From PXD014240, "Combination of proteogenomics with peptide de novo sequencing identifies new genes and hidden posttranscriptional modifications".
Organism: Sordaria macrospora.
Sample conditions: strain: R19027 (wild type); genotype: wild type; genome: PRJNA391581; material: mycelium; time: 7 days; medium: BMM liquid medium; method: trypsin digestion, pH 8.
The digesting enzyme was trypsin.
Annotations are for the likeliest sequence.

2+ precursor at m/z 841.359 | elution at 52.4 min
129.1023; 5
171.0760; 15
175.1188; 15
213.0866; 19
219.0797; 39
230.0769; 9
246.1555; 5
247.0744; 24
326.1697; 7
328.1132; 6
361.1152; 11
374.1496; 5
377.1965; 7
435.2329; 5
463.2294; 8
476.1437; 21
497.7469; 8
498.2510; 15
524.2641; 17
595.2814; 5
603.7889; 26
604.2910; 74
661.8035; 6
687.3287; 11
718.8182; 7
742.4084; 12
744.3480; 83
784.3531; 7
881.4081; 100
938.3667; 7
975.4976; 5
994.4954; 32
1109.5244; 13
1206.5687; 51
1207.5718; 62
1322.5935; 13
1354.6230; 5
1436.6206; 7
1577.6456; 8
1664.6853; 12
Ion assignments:
175.1188  y1+
213.0866  internal DP
219.0797  a2+
230.0769  internal ND
246.1555  y2+
247.0744  b2+
326.1697  internal PDI
328.1132  internal DPD
361.1152  b3+
377.1965  y3+
463.2294  internal PDIH
476.1437  b4+
497.7469  y8++
524.2641  y4+
595.2814  y10-NH3++
603.7889  y10++
687.3287  y5+
744.3480  y6+
881.4081  y7+
938.3667  b8+
994.4954  y8+
1109.5244  y9+
1206.5687  y10+
1207.5718  y10+ isotope
Rank 1: DMNDPDIHGYFMAR, probability 0.99
PTMs: none | Elemental formula: C72H104N20O23S2 | Bonds covered: 12 of 13 | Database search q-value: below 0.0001 | Species: Sordaria macrospora